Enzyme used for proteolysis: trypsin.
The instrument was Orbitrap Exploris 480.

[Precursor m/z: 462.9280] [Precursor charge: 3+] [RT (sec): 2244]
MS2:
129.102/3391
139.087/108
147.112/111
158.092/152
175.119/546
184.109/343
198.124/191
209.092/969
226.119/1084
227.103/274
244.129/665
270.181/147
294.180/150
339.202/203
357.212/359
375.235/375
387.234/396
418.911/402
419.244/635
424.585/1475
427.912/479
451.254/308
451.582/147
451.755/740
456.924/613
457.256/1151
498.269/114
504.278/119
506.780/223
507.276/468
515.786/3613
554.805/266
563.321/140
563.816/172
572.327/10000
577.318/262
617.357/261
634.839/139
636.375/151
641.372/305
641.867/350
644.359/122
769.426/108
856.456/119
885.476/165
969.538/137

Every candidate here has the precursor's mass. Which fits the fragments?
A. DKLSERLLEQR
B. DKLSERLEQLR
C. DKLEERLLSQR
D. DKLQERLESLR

Choice D, DKLQERLESLR.

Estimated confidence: very high, 99%
Annotated peaks:
- y1, 175.119
- y3, 375.235
- y4, 504.278
- y5, 617.357
- y6^2, 387.234
- y7^2, 451.755
- y8^2, 515.786
- y9^2, 572.327
- y10^2, 636.375
- y10^3, 424.585
- b2, 244.129
- b3, 357.212
- b8^2, 506.780
- y1-NH3, 158.092
- y7-NH3, 885.476
- y8-NH3^2, 507.276
- y9-H2O^2, 563.321
- y9-NH3^2, 563.816
- b2-H2O, 226.119
- b2-NH3, 227.103
- b3-H2O, 339.202
- precursor-H2O^3, 456.924
- precursor-NH3^3, 457.256